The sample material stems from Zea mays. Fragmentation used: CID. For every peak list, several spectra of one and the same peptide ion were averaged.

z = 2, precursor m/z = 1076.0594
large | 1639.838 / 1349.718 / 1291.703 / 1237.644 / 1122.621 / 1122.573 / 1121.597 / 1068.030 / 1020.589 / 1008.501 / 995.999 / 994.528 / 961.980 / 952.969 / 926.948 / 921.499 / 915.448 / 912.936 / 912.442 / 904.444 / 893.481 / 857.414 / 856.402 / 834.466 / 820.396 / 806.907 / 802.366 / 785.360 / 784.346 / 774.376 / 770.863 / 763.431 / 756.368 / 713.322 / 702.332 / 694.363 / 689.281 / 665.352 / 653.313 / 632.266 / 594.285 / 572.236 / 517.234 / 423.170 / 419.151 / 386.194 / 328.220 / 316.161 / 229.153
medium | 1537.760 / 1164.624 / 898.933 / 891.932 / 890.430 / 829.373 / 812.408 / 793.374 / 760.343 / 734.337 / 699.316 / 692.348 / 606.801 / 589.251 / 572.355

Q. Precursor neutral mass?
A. It is 2150.104 Da, since (m/z − 1.00728) × 2 gives that value.

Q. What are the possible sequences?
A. AAAATMDGIIDTVSAGHQIVPL
Confidence: confident, 99%

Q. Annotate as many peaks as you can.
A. 229.153 [y2], 328.220 [y3], 763.431 [y7], 834.466 [y8], 921.499 [y9], 1020.589 [y10], 1121.597 [y11], 1349.718 [y13], 386.194 [b5], 517.234 [b6], 632.266 [b7], 689.281 [b8], 802.366 [b9], 915.448 [b10], 912.442 [b19++], 961.980 [b20++], 995.999 [y20-H2O++], 784.346 [b9-H2O], 952.969 [b20-H2O++], 774.376 [a9], 419.151 [ATMD internal], 912.936 [b19++ 13C]

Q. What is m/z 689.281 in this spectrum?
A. The peak at m/z 689.281 comes from b8, that is, the first 8 residues (AAAATMDG), charge 1+.